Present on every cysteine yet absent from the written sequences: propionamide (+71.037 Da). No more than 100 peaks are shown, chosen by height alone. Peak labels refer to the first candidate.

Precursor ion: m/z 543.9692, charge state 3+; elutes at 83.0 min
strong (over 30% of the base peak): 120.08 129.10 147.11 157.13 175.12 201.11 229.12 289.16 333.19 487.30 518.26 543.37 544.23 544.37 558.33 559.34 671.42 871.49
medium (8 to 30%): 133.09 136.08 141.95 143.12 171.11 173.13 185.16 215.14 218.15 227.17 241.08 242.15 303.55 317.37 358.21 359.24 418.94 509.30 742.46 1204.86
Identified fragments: 175.12 [y1 +R], 359.24 [y3 +AL], 487.30 [y4 +Q], 558.33 [y5 +A], 671.42 [y6 +L], 742.46 [y7 +A], 871.49 [y8 +E], 229.12 [b2 +VE], 518.26 [b5 +FAA], 242.15 [int LQ], 120.08 [imm. F], 559.34 [y5 13C]
Best candidate: VEFAALQEALAQALR (very high)
Mods: none | Mass error: -1.7 ppm | Share of listed intensity explained: 40% | Bonds covered: 9 of 14 | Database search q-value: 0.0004 | Protein: Nuclear mitotic apparatus protein 1 (NUMA1, A0ABI0P0E9) | Location: 1042-1056 | Taxon: Bos taurus | Measured neutral mass: 1628.886 Da | Order not fixed by the main ion series: V1-E2, F3-A5, L6-Q7, A13-L14

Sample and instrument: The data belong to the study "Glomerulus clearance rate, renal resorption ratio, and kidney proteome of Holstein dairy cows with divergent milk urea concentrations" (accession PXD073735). The sample originates from Bos taurus. Recorded for this sample: strain: German Holstein; material: kidney cortex and medulla; medium: total mixed ration, 15% crude protein. Digestion enzyme: trypsin. The data come from Q Exactive HF.